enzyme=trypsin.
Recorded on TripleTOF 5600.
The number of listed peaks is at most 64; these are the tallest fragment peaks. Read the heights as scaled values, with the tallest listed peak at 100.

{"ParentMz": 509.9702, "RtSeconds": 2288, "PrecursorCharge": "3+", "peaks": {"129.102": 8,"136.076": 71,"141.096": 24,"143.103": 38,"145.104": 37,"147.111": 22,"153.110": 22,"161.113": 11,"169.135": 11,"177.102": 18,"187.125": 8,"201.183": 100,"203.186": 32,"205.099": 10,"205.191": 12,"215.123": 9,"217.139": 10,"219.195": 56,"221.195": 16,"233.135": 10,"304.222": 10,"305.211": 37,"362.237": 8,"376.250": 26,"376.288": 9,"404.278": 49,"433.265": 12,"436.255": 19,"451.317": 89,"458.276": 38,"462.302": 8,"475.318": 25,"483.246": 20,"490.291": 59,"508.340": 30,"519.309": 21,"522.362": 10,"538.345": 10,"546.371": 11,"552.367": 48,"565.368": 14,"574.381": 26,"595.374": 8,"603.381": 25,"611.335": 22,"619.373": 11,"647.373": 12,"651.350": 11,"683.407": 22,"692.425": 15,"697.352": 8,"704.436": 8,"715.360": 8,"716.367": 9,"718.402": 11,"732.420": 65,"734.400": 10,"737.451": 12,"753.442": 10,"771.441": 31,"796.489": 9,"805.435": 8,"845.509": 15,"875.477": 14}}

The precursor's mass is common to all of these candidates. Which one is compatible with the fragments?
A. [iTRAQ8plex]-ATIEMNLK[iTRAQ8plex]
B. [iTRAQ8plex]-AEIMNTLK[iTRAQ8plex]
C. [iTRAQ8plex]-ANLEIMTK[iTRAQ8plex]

(C)
b and y ions matched to peaks: 2 for A, 2 for B and 9 for C.

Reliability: very strong, 99%
Assignments: y1 451.317, y2 552.367, y3 683.407, y4 796.489, b1 376.250, b2 490.291, b3 603.381, b4 732.420, b5 845.509, a2 462.302, whole tag 305.211